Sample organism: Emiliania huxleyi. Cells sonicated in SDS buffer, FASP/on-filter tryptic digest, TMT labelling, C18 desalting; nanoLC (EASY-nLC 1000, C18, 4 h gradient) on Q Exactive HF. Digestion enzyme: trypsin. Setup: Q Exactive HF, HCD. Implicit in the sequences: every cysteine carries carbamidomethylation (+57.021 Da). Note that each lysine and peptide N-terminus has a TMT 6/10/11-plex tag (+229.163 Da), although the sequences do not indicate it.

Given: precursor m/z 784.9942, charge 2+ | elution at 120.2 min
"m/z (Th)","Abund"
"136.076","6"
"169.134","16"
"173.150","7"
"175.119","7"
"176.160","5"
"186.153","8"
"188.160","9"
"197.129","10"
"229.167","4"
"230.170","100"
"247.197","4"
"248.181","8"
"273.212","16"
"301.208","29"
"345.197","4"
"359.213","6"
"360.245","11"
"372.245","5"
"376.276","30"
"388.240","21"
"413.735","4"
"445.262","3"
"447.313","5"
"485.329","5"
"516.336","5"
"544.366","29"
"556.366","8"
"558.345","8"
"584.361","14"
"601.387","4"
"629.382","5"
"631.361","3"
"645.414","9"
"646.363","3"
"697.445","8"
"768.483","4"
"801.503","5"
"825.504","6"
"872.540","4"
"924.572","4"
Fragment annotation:
169.134 → PV-CO internal
197.129 → PV internal
230.170 → cleaved tag
273.212 → a1+
301.208 → b1+
360.245 → a2+
376.276 → y1+
388.240 → b2+
447.313 → y2+
544.366 → y3+
556.366 → a4+
584.361 → b4+
645.414 → y4+
697.445 → b5+
768.483 → b6+
801.503 → y6+
825.504 → b7+
872.540 → y7+
924.572 → b8+
Likeliest peptide: ASPVLAGVTPAK (prob. 99%)
PTMs: only the fixed ones
Elemental formula: C66[13C]8H127N15[15N]2O19
Calculated monoisotopic mass: 1567.9703 Da
Mass error: +2.2 ppm
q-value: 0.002
Protein: Uncharacterized protein (EHUX00137_LOCUS37318, A0A6V2VIW6)
Species: Emiliania huxleyi
Measured neutral mass: 1567.974 Da
Stretches of unproven order: P3-V4